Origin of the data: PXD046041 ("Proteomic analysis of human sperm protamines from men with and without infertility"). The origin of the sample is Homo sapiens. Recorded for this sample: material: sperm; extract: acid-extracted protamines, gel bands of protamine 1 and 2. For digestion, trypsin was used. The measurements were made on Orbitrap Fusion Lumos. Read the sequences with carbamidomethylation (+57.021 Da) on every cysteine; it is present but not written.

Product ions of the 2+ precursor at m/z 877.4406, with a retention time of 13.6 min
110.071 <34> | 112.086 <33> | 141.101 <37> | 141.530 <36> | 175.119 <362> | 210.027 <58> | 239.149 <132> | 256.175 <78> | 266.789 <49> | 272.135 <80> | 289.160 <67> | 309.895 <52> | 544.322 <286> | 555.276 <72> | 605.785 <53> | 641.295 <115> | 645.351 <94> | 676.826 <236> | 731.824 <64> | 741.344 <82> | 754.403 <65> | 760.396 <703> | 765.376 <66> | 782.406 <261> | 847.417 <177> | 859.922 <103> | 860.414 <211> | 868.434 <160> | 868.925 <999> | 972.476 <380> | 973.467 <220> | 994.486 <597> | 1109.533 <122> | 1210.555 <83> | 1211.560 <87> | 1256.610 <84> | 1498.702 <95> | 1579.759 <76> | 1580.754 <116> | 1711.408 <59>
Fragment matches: immonium H (110.071), immonium R-NH3 (112.086), y1+ (175.119), b2-NH3+ (239.149), b2+ (256.175), y2-NH3+ (272.135), y2+ (289.160), y5+ (544.322), y10++ (555.276), b10++ (605.785), b11++ (641.295), b5+ (645.351), b12++ (676.826), y13-NH3++ (741.344), y7+ (760.396), b6-NH3+ (765.376), b6+ (782.406), parent-H2O++ (868.434), parent-NH3++ (868.925), y9+ (972.476), b8+ (994.486), y10+ (1109.533), b10+ (1210.555), b10+ iso1 (1211.560), y11+ (1256.610), y13+ (1498.702), b14+ (1579.759), b14+ iso1 (1580.754)
Proposed sequence: VRQNFHPDSEAAINR
Conf.: very high, 99%
Modifications: none; Molecular formula: C74H116N26O24; Precursor mass error: +0.6 ppm; Share of listed intensity explained: 83%; From protein: Ferritin, mitochondrial (FTMT, Q8N4E7); Precursor neutral mass: 1752.867 Da